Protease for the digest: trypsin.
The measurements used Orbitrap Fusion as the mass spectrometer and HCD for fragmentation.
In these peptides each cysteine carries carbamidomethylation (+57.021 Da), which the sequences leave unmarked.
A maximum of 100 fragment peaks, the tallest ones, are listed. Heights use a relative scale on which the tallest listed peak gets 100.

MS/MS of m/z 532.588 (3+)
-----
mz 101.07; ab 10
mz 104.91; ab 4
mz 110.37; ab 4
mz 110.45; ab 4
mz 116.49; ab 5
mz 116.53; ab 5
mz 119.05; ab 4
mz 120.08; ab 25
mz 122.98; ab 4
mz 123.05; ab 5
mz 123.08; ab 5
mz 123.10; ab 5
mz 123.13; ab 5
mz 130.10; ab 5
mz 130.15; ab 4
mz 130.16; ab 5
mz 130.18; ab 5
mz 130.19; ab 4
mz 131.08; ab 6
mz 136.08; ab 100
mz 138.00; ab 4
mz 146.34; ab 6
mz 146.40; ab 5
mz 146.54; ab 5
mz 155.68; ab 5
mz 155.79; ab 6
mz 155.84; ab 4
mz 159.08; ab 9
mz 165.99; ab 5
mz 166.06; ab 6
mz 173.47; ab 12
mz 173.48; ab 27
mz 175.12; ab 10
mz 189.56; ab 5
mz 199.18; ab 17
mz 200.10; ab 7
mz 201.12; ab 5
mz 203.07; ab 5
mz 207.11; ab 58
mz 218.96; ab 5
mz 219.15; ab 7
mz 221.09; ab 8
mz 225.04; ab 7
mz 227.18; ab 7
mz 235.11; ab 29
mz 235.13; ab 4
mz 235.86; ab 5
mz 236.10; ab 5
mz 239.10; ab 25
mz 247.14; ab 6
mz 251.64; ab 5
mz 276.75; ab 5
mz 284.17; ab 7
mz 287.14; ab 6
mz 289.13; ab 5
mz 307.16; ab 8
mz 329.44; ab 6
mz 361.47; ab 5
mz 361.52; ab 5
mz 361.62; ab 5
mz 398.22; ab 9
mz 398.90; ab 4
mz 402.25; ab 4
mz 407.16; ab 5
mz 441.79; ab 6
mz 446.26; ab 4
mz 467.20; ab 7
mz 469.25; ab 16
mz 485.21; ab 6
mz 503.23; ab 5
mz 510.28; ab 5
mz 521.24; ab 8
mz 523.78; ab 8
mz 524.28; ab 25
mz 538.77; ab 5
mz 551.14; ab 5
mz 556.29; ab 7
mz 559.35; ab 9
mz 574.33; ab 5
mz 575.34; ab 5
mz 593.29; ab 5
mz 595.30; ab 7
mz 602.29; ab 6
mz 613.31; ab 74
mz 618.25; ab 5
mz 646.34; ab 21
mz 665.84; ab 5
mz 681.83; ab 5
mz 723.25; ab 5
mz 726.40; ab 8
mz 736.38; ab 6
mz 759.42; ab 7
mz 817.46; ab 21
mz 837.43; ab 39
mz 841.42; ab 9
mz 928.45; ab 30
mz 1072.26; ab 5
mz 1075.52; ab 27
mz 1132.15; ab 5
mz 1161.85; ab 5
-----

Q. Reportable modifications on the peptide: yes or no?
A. Nope.

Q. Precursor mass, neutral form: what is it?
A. Computed: 1594.742 Da. Method: (m/z − 1.00728) × 3.

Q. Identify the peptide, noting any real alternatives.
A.
1. YASAQFSDIGSAGGHK (firm, 99%)

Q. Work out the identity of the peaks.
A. 136.08 (imm. Y); 613.31 (y7); 207.11 (a2); 928.45 (y10); 235.11 (b2); 1075.52 (y11); 120.08 (imm. F); 469.25 (y5); 101.07 (imm. Q); 841.42 (y9); 159.08 (AS internal); 398.22 (y4); 521.24 (b5); 307.16 (y7^2+); 726.40 (y8); 595.30 (y7-H2O); 200.10 (AQ internal); 284.17 (y2); 556.29 (y6); 287.14 (SAQ internal); 602.29 (y12^2+); 131.08 (AS-CO internal); 593.29 (y12-H2O^2+); 203.07 (SD internal); 503.23 (b5-H2O); 235.13 (y5^2+)